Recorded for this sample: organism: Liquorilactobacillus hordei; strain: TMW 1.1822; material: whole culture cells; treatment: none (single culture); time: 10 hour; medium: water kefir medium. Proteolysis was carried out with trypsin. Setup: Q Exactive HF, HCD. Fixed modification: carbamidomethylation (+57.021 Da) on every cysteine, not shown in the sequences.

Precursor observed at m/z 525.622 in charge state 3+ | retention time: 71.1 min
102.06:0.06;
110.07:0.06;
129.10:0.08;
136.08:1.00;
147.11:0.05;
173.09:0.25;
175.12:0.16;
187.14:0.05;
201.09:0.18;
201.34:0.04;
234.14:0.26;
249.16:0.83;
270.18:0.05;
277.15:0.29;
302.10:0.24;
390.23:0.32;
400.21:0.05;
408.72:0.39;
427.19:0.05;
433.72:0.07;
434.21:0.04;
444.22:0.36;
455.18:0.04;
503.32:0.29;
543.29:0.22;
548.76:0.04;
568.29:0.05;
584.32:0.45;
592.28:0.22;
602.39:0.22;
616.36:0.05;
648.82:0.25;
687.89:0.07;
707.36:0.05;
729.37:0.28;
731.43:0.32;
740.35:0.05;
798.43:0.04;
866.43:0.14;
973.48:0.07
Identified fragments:
| m/z | ion |
|---|---|
| 102.06 | imm. E |
| 129.10 | y1-H2O |
| 136.08 | imm. Y |
| 147.11 | y1 |
| 173.09 | a2 |
| 201.09 | b2 |
| 234.14 | y2 |
| 270.18 | internal VLG |
| 390.23 | y4 |
| 503.32 | y5 |
| 584.32 | b5 |
| 602.39 | y6 |
| 687.89 | y12 2+ |
| 731.43 | y7 |
| 973.48 | b8 |
Peptide call: AEIRNPYEVLGVSK (0.99)
PTMs: none
Chemical formula: C70H115N19O22
Cleavages seen: 8 of 13
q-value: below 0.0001
Protein match: Chaperone protein DnaJ (dnaJ, A0A3S6QPG2)
Residues: 2-15
Protein's organism: Liquorilactobacillus hordei
Precursor neutral mass: 1573.844 Da